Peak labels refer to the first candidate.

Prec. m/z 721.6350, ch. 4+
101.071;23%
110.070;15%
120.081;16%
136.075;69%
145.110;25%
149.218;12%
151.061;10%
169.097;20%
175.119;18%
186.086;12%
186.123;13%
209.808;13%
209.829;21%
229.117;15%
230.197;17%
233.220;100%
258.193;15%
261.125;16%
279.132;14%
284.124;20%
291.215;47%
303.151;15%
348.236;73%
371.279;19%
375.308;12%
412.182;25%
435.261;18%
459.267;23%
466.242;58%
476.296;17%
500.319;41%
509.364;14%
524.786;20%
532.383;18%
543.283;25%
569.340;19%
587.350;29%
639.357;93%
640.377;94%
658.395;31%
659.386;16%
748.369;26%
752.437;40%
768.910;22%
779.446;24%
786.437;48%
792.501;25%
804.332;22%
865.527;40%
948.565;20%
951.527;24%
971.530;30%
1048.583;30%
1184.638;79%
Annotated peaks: 291.215 is y1; 348.236 is y2; 476.296 is y3; 639.357 is y4; 752.437 is y5; 865.527 is y6; 768.910 is y12++; 258.193 is b1; 371.279 is b2; 500.319 is b3; 587.350 is b4; 658.395 is b5; 786.437 is b6; 971.530 is b8; 1184.638 is b10; 459.267 is y3-NH3; 948.565 is y7-CH4SO; 569.340 is b4-H2O; 640.377 is b5-H2O; 230.197 is a1; 169.097 is int PA; 186.086 is int QG; 261.125 is int YP; 284.124 is int PAD; 412.182 is int PADQ; 101.071 is Imm-Q; 136.075 is Imm-Y; 145.110 is intact tag
Top candidate: [iTRAQ4plex]-IIESAQGQNVYPADQLM[Oxidation]IIYQGK[iTRAQ4plex]
Est. probability: 0.99
Mods: an iTRAQ 4-plex tag on the N-terminus, oxidation on M17 and an iTRAQ 4-plex tag on K23
Elemental formula: C123[13C]6H207N31[15N]2O39S
Precursor error: +0.6 ppm
Share of listed intensity explained: 63%
Residues the ladder does not order: G7-Q8, N9-V10, P12-M17

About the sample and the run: Organisms in this study: Triticum aestivum and Triticum turgidum subsp. durum. Flour extracted with 50% 1-propanol/Tris/DTT (total extractable protein), acetone precipitation, trypsin digestion, iTRAQ 4-plex labelling, high-pH RP fractionation into 12 fractions, nanoLC on PepMap C18 with Q Exactive HF DDA. Conditions of this sample: material: wholemeal flour (grain); extract: total extractable protein (50% 1-propanol, Tris-HCl, DTT), tryptic peptides; itraq mix: control cultivar (114, 116) and ATI-silenced line (115, 117). The proteins underwent trypsin digestion. What were the spectra measured on? Q Exactive HF.